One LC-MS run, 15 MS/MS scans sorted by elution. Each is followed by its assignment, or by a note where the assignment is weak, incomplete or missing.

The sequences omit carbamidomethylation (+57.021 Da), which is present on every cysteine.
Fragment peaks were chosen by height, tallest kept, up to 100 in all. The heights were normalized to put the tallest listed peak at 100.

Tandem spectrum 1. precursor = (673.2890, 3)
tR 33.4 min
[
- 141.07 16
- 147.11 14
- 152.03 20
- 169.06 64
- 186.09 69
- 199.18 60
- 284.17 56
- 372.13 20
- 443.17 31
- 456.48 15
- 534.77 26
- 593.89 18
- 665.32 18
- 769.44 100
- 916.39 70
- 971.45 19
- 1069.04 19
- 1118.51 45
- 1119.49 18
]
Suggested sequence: GQPCNACGDQCPGFALHK selected as M+1, fairly confident
Calculated monoisotopic mass: 2015.8400 Da | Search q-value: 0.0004 | Protein: Prickle planar cell polarity protein 2 (Prickle2, A7YQ68)
Peak annotations: 147.11 (y1), 169.06 (b2-NH3), 186.09 (b2), 284.17 (y2), 372.13 (int PCN), 443.17 (b4), 769.44 (y7), 916.39 (y16 2+)

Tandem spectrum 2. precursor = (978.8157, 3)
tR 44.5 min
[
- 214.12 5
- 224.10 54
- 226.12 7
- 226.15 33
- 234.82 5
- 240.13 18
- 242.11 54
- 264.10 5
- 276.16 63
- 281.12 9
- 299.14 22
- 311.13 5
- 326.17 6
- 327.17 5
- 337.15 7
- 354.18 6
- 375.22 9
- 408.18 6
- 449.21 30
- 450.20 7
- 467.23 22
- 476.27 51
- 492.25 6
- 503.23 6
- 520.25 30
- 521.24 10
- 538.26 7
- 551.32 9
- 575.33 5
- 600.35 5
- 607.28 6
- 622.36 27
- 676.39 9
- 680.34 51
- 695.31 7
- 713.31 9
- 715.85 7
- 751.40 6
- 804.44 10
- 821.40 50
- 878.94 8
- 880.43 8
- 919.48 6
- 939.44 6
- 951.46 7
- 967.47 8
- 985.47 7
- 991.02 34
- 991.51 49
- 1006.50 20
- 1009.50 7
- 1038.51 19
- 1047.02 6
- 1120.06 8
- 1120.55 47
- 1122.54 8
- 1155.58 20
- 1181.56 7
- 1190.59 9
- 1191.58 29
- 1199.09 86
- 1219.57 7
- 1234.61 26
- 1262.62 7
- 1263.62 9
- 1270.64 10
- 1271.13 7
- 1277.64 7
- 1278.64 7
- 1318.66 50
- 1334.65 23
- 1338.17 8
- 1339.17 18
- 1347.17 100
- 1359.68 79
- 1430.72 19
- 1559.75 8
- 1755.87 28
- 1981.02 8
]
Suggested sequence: [Acetyl]-AQGPAASAEEPKPVEAPAANSDQTVTVKE, tentative
Peak annotations: 214.12 (a2), 224.10 (b2-H2O), 226.12 (int GPA), 226.15 (int PK), 240.13 (int PAA), 242.11 (b2), 276.16 (y2), 281.12 (b3-H2O), 299.14 (b3), 326.17 (int PVE), 327.17 (int PAAS), 354.18 (int QGPA), 375.22 (y3), 449.21 (b5-H2O), 450.20 (b5-NH3), 467.23 (b5), 476.27 (y4), 520.25 (b6-H2O), 521.24 (b6-NH3), 538.26 (b6), 551.32 (int PKPVE), 607.28 (b7-H2O), 622.36 (int PKPVEA), 676.39 (y6), 680.34 (y13 2+), 715.85 (y14 2+), 804.44 (y7), 821.40 (y16-NH3 2+), 919.48 (y8), 991.02 (y19 2+), 991.51 (y19 2+ isotope), 1006.50 (y9), 1047.02 (y20-NH3 2+), 1120.06 (y21 2+), 1120.55 (y10), 1155.58 (y22 2+), 1190.59 (y23-NH3 2+), 1191.58 (y11), 1199.09 (y23 2+), 1234.61 (y24 2+), 1262.62 (y12), 1263.62 (y12 isotope), 1318.66 (y26 2+), 1338.17 (y27-H2O 2+), 1347.17 (y27 2+), 1359.68 (y13), 1430.72 (y14), 1559.75 (y15), 1755.87 (y17), 1981.02 (y19)

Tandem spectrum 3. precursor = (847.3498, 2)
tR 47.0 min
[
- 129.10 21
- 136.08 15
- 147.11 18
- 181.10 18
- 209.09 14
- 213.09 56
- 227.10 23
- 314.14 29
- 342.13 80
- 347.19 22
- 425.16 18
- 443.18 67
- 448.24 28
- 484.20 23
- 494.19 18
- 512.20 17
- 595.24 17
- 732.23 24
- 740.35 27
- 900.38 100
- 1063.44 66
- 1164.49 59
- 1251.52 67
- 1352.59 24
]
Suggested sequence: [Formyl]-TPDTSTYCYETAEK, fairly confident
Calculated monoisotopic mass: 1692.6825 Da | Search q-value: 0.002 | Protein: Microtubule-associated protein 1B (MAP1B, P46821)
Peak annotations: 129.10 (y1-H2O), 136.08 (imm. Y), 147.11 (y1), 209.09 (b2-H2O), 213.09 (int PD), 227.10 (b2), 314.14 (a3), 342.13 (b3), 347.19 (y3), 425.16 (b4-H2O), 443.18 (b4), 448.24 (y4), 512.20 (b5-H2O), 740.35 (y6), 900.38 (y7), 1063.44 (y8), 1164.49 (y9), 1251.52 (y10), 1352.59 (y11)

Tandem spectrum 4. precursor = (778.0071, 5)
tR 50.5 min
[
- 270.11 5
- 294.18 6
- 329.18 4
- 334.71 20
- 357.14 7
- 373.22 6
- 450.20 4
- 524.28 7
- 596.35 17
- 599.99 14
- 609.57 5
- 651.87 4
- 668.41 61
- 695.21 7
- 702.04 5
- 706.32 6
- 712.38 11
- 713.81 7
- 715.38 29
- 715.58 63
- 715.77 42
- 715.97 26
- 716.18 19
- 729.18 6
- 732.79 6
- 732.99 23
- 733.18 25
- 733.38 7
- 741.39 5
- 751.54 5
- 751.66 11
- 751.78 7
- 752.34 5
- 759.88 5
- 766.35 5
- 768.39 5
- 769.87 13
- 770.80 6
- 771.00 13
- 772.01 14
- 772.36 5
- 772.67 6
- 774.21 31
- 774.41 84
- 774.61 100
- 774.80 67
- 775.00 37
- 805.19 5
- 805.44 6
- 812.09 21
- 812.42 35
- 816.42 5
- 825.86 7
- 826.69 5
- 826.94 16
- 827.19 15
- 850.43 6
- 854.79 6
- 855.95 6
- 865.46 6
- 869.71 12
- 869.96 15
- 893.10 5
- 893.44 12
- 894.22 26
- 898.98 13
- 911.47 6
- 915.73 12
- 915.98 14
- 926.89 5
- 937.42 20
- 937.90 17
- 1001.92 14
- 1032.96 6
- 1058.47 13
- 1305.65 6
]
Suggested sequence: QPSPGDSSGLLVGQKPDLPSQPHQDQPPSGGKPVVPTR selected as M+1, tentative
Peak annotations: 270.11 (int PGD), 334.71 (y6 2+), 357.14 (int SPGD), 373.22 (y3), 450.20 (b5-NH3), 524.28 (int PPSGGK), 596.35 (y12 2+), 651.87 (y13-NH3 2+), 668.41 (y6), 732.79 (y36 5+), 732.99 (y36 5+ isotope), 733.18 (y36 5+ 2nd isotope), 733.38 (y36 5+ 3rd isotope), 741.39 (y21 3+), 774.21 (prec-H2O 5+), 774.41 (prec-NH3 5+), 774.61 (prec-NH3 5+ isotope), 774.80 (prec-NH3 5+ 2nd isotope), 775.00 (prec-NH3 5+ 3rd isotope), 812.09 (y23 3+), 812.42 (y23 3+ isotope), 854.79 (y24 3+), 898.98 (y17 2+), 1305.65 (b14-H2O)

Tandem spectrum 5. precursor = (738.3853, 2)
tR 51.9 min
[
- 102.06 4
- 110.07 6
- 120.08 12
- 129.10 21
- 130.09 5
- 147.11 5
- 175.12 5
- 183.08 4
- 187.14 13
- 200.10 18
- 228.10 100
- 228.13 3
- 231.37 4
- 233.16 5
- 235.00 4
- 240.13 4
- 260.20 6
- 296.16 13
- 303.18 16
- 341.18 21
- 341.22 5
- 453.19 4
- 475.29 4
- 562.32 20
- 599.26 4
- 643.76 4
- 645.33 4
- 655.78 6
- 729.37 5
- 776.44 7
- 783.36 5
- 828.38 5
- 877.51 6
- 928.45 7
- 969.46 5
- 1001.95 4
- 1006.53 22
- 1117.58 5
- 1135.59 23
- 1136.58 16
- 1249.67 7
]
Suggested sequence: [Delta:H(2)C(2)]-SNIEETTISSQKI, fairly confident
Calculated monoisotopic mass: 1474.7515 Da | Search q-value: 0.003 | Protein: Alpha-internexin (INA, Q16352)
Peak annotations: 102.06 (imm. E), 200.10 (a2), 228.10 (b2), 228.13 (int NI), 260.20 (y2), 341.18 (b3), 453.19 (b4-NH3), 475.29 (y4), 562.32 (y5), 599.26 (b5), 729.37 (prec-H2O 2+), 776.44 (y7), 783.36 (b7-H2O), 877.51 (y8), 1006.53 (y9), 1117.58 (y10-H2O), 1135.59 (y10)

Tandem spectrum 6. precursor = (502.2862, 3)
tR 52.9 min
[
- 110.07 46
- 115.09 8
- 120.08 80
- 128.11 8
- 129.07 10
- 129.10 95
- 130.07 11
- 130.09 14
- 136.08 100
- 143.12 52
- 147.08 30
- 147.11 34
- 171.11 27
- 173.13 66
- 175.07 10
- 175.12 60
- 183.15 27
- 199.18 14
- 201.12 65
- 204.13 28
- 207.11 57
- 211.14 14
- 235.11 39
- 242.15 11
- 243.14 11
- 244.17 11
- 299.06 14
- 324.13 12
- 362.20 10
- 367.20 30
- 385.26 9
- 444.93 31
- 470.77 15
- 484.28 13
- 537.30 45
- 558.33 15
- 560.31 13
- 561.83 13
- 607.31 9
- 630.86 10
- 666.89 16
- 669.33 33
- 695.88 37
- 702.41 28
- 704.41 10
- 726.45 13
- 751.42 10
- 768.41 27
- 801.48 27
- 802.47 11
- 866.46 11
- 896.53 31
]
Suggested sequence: IGPEKIDTLGIYGK selected as M+1, confident
Calculated monoisotopic mass: 1502.8344 Da | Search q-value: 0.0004 | Protein: Galectin-8 (LGALS8, O00214)
Peak annotations: 129.10 (y1-H2O), 130.09 (y1-NH3), 136.08 (imm. Y), 143.12 (a2), 147.11 (y1), 171.11 (b2), 204.13 (y2), 367.20 (y3), 484.28 (b9 2+), 537.30 (y5), 695.88 (y13 2+), 866.46 (y8)

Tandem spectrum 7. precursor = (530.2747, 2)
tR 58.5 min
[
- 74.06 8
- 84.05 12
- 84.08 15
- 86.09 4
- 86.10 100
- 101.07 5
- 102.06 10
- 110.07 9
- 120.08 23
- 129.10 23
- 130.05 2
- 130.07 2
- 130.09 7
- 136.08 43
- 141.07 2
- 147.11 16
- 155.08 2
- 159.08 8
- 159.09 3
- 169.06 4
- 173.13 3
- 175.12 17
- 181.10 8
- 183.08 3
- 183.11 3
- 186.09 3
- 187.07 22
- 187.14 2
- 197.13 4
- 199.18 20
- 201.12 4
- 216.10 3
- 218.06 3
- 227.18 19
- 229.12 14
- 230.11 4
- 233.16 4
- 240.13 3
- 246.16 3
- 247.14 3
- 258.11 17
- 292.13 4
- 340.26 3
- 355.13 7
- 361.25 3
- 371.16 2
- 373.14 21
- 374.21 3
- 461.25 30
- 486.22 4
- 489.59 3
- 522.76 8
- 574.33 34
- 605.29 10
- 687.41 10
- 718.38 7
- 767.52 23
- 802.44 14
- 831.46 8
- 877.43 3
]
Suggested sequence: [Formyl]-SAADLISQAR, leaning / S[Formyl]AADLISQAR, doubtful
These differ only in where the modification sits.
Peak annotations for the first candidate: 84.05 (imm. Q-NH3), 86.10 (imm. L/I), 101.07 (imm. Q), 159.08 (a2), 169.06 (b2-H2O), 173.13 (int IS-CO), 175.12 (y1), 183.11 (int IS-H2O), 187.07 (b2), 199.18 (int LI-CO), 201.12 (int IS), 216.10 (int SQ), 227.18 (int LI), 229.12 (int DL), 230.11 (a3), 246.16 (y2), 258.11 (b3), 355.13 (b4-H2O), 373.14 (b4), 374.21 (y3), 461.25 (y4), 486.22 (b5), 574.33 (y5), 687.41 (y6), 802.44 (y7)

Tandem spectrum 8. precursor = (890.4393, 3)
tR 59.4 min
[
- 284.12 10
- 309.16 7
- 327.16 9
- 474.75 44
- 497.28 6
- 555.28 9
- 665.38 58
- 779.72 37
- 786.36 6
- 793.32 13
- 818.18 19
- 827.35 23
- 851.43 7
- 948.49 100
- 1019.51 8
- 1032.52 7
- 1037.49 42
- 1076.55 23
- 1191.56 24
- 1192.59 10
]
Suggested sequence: SAGPGGAEAEPLPTQLN[Deamidated]GAPGEPAPAGPR selected as M+2, fairly confident
Calculated monoisotopic mass: 2666.2936 Da | Protein: Alpha-2A adrenergic receptor (ADRA2A, P08913)
Peak annotations: 284.12 (int PGE), 309.16 (int PTQ-H2O), 327.16 (int PTQ), 474.75 (y10 2+), 497.28 (y5), 555.28 (int PTQLN[Deamidated]), 665.38 (y7), 827.35 (b10), 851.43 (y9), 948.49 (y10), 1019.51 (y11), 1037.49 (b12), 1076.55 (y12), 1191.56 (y13)

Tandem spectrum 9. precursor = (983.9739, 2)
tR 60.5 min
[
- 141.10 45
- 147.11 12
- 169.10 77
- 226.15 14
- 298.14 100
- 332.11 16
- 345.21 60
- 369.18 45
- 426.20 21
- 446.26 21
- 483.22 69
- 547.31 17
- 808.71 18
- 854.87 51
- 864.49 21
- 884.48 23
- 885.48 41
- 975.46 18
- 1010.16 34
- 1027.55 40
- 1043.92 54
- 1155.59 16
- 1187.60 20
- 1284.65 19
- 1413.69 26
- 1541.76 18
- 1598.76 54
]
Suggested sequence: [Delta:H(2)C(2)]-AAEAGGAEEQYGFLTTPTK, fairly confident
Calculated monoisotopic mass: 1965.9320 Da | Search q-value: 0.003 | Protein: Microtubule-associated protein 1B (MAP1B, P46821)
Peak annotations: 141.10 (a2), 147.11 (y1), 169.10 (b2), 298.14 (b3), 345.21 (y3), 369.18 (b4), 426.20 (b5), 446.26 (y4), 483.22 (b6), 547.31 (y5), 864.49 (y8), 975.46 (prec-NH3 2+), 1027.55 (y9), 1155.59 (y10), 1284.65 (y11), 1413.69 (y12), 1541.76 (y14), 1598.76 (y15)

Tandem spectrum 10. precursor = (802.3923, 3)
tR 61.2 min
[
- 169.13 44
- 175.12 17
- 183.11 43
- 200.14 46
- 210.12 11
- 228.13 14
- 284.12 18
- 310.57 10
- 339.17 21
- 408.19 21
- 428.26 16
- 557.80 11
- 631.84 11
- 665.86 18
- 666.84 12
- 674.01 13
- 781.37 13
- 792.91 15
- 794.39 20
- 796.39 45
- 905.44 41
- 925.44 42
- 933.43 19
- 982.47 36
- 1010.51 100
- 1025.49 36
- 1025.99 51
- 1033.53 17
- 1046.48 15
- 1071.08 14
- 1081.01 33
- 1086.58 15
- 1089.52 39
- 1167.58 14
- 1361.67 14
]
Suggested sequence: QVQSLT[Formyl]CEVDALKGTNESLER, doubtful
Peak annotations: 175.12 (y1), 200.14 (a2), 210.12 (b2-H2O), 228.13 (b2), 339.17 (b3-NH3), 666.84 (y12 2+), 796.39 (prec-H2O 3+), 905.44 (y8), 925.44 (y16 2+), 1025.49 (y18 2+), 1025.99 (y18 2+ isotope), 1033.53 (y9), 1081.01 (y19-NH3 2+), 1089.52 (y19 2+)

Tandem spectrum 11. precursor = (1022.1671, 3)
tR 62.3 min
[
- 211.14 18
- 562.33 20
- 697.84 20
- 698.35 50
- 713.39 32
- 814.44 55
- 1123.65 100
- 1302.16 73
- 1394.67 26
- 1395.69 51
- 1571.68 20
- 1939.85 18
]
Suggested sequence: NSM[Oxidation]SSLPTHSTSSSYQLDPLVTPVGPTSR selected as M+2, tentative
Peak annotations: 211.14 (int LP), 562.33 (y11 2+), 713.39 (y7), 814.44 (y8), 1123.65 (y11), 1939.85 (b18)

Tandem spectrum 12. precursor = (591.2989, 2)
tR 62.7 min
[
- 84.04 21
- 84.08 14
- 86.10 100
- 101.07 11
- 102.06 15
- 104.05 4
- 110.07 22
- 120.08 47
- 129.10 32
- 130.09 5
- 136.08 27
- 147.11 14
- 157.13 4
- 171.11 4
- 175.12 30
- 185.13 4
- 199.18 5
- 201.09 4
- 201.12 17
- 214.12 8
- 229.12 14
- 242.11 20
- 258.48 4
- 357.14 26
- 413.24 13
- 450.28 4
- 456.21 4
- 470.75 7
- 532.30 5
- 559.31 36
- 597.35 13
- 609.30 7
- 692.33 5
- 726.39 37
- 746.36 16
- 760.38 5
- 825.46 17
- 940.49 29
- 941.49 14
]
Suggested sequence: [Formyl]-NVDVEFFKR, fairly confident
Calculated monoisotopic mass: 1180.5877 Da | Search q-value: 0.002
Peak annotations: 84.04 (imm. E-H2O), 84.08 (imm. K-NH3), 102.06 (imm. E), 120.08 (imm. F), 175.12 (y1), 214.12 (a2), 242.11 (b2), 357.14 (b3), 413.24 (y6 2+), 450.28 (y3), 456.21 (b4), 470.75 (y7 2+), 597.35 (y4), 726.39 (y5), 825.46 (y6), 940.49 (y7)

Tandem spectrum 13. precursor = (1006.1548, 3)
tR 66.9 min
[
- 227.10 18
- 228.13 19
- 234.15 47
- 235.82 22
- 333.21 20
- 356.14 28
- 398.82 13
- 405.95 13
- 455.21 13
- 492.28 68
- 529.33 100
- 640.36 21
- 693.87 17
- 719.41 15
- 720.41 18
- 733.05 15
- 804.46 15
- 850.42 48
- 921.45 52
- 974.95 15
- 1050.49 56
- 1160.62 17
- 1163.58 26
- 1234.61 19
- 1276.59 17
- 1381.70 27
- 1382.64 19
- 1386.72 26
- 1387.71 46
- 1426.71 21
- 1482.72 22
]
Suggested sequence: VQPPSPLPSSM[Oxidation]DSNSSPEEVQFQPVVSK selected as M+3, leaning / VQPPSPLPSSM[Oxidation]DSN[Deamidated]SSPEEVQFQPVVSK selected as M+2, doubtful
A deamidated peptide is hard to tell from a heavier isotope of the unmodified one.
Protein: Ankyrin-2 (ANK2, Q01484)
Peak annotations for the first candidate: 228.13 (b2), 234.15 (y2), 333.21 (y3), 356.14 (int PEE), 455.21 (int PEEV), 492.28 (int PPSPL), 529.33 (y5), 640.36 (y6-NH3), 693.87 (y12 2+), 719.41 (b7), 720.41 (b7 isotope), 804.46 (y7), 1160.62 (y10), 1386.72 (y12), 1387.71 (y12 isotope)

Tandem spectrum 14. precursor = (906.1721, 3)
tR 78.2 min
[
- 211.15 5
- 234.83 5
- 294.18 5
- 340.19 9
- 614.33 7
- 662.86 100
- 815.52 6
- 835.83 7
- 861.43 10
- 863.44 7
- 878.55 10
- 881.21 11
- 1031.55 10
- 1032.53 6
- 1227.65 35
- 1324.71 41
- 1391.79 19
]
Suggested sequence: LKQPIGQIPLESSPPVGLSIEEVER selected as M+1, tentative
Peak annotations: 211.15 (int PI), 294.18 (int PPV), 340.19 (int PLE), 614.33 (y11 2+), 662.86 (y12 2+), 861.43 (y7), 878.55 (b8), 1031.55 (y9), 1227.65 (y11), 1324.71 (y12), 1391.79 (b13)

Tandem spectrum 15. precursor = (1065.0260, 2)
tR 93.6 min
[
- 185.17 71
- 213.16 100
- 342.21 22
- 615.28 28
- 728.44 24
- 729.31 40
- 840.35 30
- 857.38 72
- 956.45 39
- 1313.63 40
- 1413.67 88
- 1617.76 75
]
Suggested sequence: VLLDAGFTNELVQNYW[Dioxidation]SK, tentative
Peak annotations: 185.17 (a2), 213.16 (b2), 615.28 (y4), 729.31 (y5), 840.35 (y6-NH3), 857.38 (y6), 956.45 (y7), 1413.67 (y11), 1617.76 (y13)

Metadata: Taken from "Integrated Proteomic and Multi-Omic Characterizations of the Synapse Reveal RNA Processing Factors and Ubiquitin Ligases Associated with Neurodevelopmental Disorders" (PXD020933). The study's record names Homo sapiens and Mus musculus. The study maps the composition of the excitatory synapse by proteomics of postsynaptic density (PSD) preparations from human iPSC-derived induced neurons and third-trimester fetal human cortex. It also maps the interactors of the neurodevelopmental disorder proteins CUL3 and DDX3X by immunoprecipitation from adult mouse cortex, with IgG as control. PSD fractionation (sucrose/Triton/deoxycholate) or antibody immunoprecipitation from cortex lysate; SDS-PAGE, gel slices trypsin-digested, peptides extracted, stage-tip desalting; nanoLC (EASY-nLC1200) on Q Exactive Plus Orbitrap. Experimental condition: material: fetal cortex; time: third trimester; extract: postsynaptic density fraction. Protein cleavage by trypsin. The technique used to fragment the peptides was HCD.